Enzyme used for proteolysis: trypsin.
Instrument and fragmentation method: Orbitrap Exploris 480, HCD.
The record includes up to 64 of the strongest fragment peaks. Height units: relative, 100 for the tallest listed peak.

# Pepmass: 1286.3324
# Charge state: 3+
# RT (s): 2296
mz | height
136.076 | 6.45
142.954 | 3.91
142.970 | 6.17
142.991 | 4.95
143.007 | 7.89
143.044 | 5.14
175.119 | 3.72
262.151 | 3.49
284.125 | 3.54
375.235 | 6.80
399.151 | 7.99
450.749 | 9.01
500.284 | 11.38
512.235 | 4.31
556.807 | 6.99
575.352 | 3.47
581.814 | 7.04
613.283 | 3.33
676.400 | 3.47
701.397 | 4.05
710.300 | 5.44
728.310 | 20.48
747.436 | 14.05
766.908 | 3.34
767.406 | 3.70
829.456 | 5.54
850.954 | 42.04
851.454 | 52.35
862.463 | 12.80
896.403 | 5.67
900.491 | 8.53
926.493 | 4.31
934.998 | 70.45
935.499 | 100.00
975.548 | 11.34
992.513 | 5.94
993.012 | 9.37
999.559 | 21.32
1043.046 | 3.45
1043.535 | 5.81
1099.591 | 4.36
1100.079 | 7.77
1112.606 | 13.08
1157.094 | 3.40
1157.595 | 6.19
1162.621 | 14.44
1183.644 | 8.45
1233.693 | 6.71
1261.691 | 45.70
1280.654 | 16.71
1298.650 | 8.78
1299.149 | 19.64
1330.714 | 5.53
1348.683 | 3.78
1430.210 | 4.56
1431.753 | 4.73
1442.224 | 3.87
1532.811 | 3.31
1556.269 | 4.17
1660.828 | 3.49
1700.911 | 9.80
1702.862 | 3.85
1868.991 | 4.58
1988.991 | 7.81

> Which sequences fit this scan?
{"RGSITSVQAVYVPADDLTDPAPATTFAHLDATTVLSR": 0.99}

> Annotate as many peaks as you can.
imm. Y = 136.076 | y1+ = 175.119 | y2+ = 262.151 | int PAD = 284.125 | y3+ = 375.235 | int PADD = 399.151 | b9++ = 450.749 | b10++ = 500.284 | int PADDL = 512.235 | y10++ = 556.807 | y5+ = 575.352 | b11++ = 581.814 | int PADDLT = 613.283 | y6+ = 676.400 | b7+ = 701.397 | y7+ = 747.436 | y14++ = 766.908 | y14++ iso1 = 767.406 | b8+ = 829.456 | y16++ = 850.954 | y16++ iso1 = 851.454 | y8+ = 862.463 | b9+ = 900.491 | y18-NH3++ = 926.493 | y18++ = 934.998 | y18++ iso1 = 935.499 | y9+ = 975.548 | y19++ = 992.513 | y19++ iso1 = 993.012 | b10+ = 999.559 | b20++ = 1043.535 | y10+ = 1112.606 | y22++ = 1157.094 | y22++ iso1 = 1157.595 | b11+ = 1162.621 | y11+ = 1183.644 | a12+ = 1233.693 | b12+ = 1261.691 | prec-NH3+++ = 1280.654 | y25++ = 1298.650 | y25++ iso1 = 1299.149 | y12+ = 1330.714 | y13+ = 1431.753 | y14+ = 1532.811 | y16+ = 1700.911 | y18+ = 1868.991 | b19+ = 1988.991

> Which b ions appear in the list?
b7, b8, b9, b10, b11, b12, b19 and b20.

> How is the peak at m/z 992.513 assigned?
m/z 992.513 is y19++: the last 19 residues (DPAPATTFAHLDATTVLSR), charge 2+.

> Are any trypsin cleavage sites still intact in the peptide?
The peptide has 1, after R1.